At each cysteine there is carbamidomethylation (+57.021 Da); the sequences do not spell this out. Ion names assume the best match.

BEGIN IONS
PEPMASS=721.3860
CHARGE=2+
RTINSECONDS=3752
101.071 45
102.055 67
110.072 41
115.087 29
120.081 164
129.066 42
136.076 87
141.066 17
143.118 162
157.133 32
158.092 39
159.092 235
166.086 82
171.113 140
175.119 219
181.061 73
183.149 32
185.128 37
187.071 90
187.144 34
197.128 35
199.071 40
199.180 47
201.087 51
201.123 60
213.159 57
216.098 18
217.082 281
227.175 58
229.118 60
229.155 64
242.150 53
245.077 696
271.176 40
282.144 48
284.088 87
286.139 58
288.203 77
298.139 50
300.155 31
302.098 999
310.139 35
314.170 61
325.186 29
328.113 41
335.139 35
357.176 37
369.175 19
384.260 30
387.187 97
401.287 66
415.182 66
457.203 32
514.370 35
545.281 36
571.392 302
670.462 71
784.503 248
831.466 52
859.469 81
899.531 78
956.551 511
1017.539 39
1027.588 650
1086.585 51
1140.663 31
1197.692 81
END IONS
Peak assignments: 101.071 is int(AG-CO), 102.055 is imm. E, 129.066 is int(AG), 143.118 is int(GL-CO), 157.133 is int(LA-CO), 158.092 is y1-NH3, 171.113 is int(GL), 175.119 is y1, 185.128 is int(LA), 187.071 is int(EG), 199.180 is int(LL-CO), 217.082 is a2, 227.175 is int(LL), 242.150 is int(GLA), 245.077 is b2, 271.176 is y2-NH3, 282.144 is int(EGL-H2O), 284.088 is b3-H2O, 288.203 is y2, 300.155 is int(EGL), 302.098 is b3, 357.176 is int(LAGD), 384.260 is y3-NH3, 387.187 is a4, 401.287 is y3, 415.182 is b4, 514.370 is y4, 571.392 is y5, 670.462 is y6, 784.503 is y7, 899.531 is y8, 956.551 is y9, 1027.588 is y10, 1140.663 is y11, 1197.692 is y12
Putative peptide: DEGLAGDNVGLLLR
Confidence in the match: 99%
Mods: none; Formula: C61H104N18O22; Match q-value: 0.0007; From protein: Elongation factor Tu (tuf, P33171); Position in protein: 277-290; Observed mass: 1440.757 Da

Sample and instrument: Sample origin: Synechococcus elongatus PCC 7942 = FACHB-805. Isolated thylakoid membranes digested in-solution with trypsin (Rapigest, ammonium bicarbonate), C18 StageTip desalting; nanoLC-MS/MS on a Q Exactive in data-dependent top-10 mode; label-free quantification in Progenesis QI. The protein sample was treated with trypsin for digestion. Acquisition instrument: Q Exactive.